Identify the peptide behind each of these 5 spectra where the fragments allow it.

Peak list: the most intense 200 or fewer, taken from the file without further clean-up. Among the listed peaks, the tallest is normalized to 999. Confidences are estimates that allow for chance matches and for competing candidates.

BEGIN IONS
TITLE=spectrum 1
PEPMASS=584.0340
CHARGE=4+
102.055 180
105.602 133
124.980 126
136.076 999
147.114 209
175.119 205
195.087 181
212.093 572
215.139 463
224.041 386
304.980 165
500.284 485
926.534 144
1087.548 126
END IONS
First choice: GHFTRYPDLPMPSGYNPVER - about even, 60%
Peaks accounted for: 175.119 y(1) +R, 500.284 y(4) +PVE, 195.087 b(2) +GH, 1087.548 b(9), 102.055 E immonium, 136.076 Y immonium

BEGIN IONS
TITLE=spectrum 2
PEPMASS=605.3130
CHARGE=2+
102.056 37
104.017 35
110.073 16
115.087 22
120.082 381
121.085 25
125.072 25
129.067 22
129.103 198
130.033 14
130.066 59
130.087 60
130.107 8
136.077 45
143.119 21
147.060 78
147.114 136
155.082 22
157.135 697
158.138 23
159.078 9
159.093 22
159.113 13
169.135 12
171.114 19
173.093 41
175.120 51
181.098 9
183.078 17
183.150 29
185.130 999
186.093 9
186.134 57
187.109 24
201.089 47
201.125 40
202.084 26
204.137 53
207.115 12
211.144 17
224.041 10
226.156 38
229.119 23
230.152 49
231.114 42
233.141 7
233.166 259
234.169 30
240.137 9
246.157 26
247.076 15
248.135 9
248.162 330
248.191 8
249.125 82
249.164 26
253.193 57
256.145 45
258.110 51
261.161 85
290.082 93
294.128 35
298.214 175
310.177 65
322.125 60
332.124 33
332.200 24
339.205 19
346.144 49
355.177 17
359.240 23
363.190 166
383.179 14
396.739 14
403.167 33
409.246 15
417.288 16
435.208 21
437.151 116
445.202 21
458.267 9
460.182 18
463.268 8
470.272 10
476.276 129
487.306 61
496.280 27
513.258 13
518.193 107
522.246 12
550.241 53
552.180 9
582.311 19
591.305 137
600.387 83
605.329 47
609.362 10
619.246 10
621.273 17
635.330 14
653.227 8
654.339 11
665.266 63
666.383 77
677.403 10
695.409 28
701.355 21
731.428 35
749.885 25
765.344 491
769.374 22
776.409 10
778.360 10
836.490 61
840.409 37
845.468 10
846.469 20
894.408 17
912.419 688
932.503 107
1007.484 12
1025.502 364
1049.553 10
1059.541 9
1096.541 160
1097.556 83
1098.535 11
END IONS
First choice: IALFC[+71.0371]DIDTK - highly likely, 90%
Peaks accounted for: 147.114 y(1) +K, 248.162 y(2) +T, 363.190 y(3) +D, 476.276 y(4) +I, 591.305 y(5) +D, 765.344 y(6) +C[+71.0371], 383.179 y(6)^2+, 912.419 y(7) +F, 1025.502 y(8) +L, 513.258 y(8)^2+, 1096.541 y(9) +A, 185.130 b(2) +IA, 298.214 b(3) +L, 129.103 y(1)-18, 130.087 y(1)-17, 230.152 y(2)-18, 458.267 y(4)-18, 894.408 y(7)-18, 1007.484 y(8)-18, 157.135 a(2), 201.125 int DI-28, 229.119 int DI, 233.166 int LF-28, 261.161 int LF, 290.082 int C[+71.0371]D, 294.128 int FC[+71.0371]-28, 322.125 int FC[+71.0371], 332.200 int ALF, 403.167 int C[+71.0371]DI, 435.208 int LFC[+71.0371], 437.151 int FC[+71.0371]D, 518.193 int C[+71.0371]DID, 120.082 F immonium, 121.085 F immonium isotope, 158.138 a(2) isotope, 186.134 b(2) isotope, 234.169 int LF-28 isotope, 249.164 y(2) isotope

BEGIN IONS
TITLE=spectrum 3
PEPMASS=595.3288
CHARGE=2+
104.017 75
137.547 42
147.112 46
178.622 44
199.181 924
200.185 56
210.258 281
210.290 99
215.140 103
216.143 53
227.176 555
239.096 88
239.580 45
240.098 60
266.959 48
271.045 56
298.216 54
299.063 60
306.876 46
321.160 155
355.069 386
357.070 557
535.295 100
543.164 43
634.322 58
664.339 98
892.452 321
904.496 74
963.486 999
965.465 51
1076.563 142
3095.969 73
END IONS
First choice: ILADLETLC[+71.0371]K - highly likely, 90%
Peaks accounted for: 147.112 y(1) +K, 321.160 y(2) +C[+71.0371], 535.295 y(4) +TL, 664.339 y(5) +E, 892.452 y(7) +DL, 963.486 y(8) +A, 1076.563 y(9) +L, 227.176 b(2) +IL, 298.216 b(3) +A, 199.181 a(2), 215.140 int TL, 200.185 a(2) isotope

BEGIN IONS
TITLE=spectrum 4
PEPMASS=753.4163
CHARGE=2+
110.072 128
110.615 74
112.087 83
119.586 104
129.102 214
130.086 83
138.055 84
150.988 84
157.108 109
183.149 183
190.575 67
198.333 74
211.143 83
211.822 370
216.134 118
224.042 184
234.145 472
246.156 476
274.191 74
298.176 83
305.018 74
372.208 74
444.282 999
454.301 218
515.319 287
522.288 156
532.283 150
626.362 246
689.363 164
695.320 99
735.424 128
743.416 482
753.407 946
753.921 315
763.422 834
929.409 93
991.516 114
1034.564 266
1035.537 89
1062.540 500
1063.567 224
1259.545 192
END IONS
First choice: RTGTPIHPMAPLSK - highly likely, 90%
Precursor error: -0.2 ppm
Share of listed intensity explained: 47%
Bonds covered: 5 of 13
Peaks accounted for: 234.145 y(2) +SK, 444.282 y(4) +PL, 515.319 y(5) +A, 743.416 y(7) +PM, 372.208 y(7)^2+, 626.362 b(6), 763.422 b(7) +H, 991.516 b(9) +PM, 129.102 y(1)-18, 130.086 y(1)-17, 216.134 y(2)-18, 735.424 a(7), 183.149 int PI-28, 211.143 int PI, 298.176 int PLS, 110.072 H immonium, 112.087 R-17 immonium

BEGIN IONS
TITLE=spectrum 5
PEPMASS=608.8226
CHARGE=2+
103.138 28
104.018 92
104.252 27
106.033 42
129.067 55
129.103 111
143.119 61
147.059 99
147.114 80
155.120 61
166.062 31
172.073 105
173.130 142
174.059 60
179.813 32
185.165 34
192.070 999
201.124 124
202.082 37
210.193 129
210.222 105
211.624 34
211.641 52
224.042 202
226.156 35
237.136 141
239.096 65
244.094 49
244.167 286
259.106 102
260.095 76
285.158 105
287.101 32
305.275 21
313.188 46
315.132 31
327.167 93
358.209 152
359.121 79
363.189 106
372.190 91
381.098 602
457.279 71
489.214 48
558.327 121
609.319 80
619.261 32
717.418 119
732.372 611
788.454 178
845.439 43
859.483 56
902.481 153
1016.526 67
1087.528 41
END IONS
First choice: LSNGIC[+71.0371]SLNPK - highly likely, 90%
Peaks accounted for: 147.114 y(1) +K, 244.167 y(2) +P, 358.209 y(3) +N, 558.327 y(5) +SL, 732.372 y(6) +C[+71.0371], 902.481 y(8) +GI, 1016.526 y(9) +N, 201.124 b(2) +LS, 372.190 b(4) +NG, 129.103 y(1)-18, 226.156 y(2)-18, 173.130 a(2), 259.106 int SNG, 285.158 int NGI, 489.214 int C[+71.0371]SLN

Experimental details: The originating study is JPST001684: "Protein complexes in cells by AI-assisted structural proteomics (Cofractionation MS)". Biological source: Bacillus subtilis subsp. subtilis str. 168. Proteins were cut into peptides with trypsin. MS/MS acquired on Q Exactive.